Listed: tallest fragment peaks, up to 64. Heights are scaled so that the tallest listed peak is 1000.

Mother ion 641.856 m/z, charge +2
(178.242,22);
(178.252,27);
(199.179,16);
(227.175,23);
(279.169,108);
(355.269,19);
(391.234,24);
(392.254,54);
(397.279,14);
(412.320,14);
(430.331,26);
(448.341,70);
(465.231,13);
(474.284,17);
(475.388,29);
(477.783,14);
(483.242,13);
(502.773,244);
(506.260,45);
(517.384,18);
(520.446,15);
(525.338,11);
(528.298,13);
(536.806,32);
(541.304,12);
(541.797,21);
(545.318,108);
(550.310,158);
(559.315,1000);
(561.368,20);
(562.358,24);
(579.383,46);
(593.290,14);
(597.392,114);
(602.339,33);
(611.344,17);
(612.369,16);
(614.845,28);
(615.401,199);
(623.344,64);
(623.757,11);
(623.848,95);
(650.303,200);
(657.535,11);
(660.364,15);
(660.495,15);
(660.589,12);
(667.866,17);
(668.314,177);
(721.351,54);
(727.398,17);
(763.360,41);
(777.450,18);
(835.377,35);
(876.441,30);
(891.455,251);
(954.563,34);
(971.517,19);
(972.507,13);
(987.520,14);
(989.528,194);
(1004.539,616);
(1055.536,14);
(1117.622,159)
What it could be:
1) KVYDSQGLLIF, probability 99%
Modifications: none
Intensity explained: 59%
Bonds covered: 8 of 10
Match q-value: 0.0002
From protein: ARL14 effector protein (ARL14EP, Q8N8R7)
Position in protein: 193-203
Taxon: Homo sapiens
Fragment matches:
mz,ion
199.18,int(LL-CO)
227.18,int(LL)
279.17,y2
391.23,b3
392.25,y3
397.28,int(GLLI)
502.77,b9^2
506.26,b4
550.31,b10-H2O^2
559.32,b10^2
562.36,y5
593.29,b5
721.35,b6
777.45,y7
891.46,b8
987.52,b9-NH3
1004.54,b9
1055.54,y9
1117.62,b10

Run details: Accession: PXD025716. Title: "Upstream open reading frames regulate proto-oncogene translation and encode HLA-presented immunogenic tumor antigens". Species sampled: Homo sapiens. Recorded for this sample: material: CD34-enriched hematopoietic progenitor cells from mobilized blood; clinical group: benign (no hematological malignancy); extract: HLA class I peptides (W6/32 immunoaffinity); method: nano-LC-MS/MS, Orbitrap Fusion Lumos, CID, positive. No enzymatic digestion preceded the measurement of these peptides. Tandem mass spectra were obtained by CID.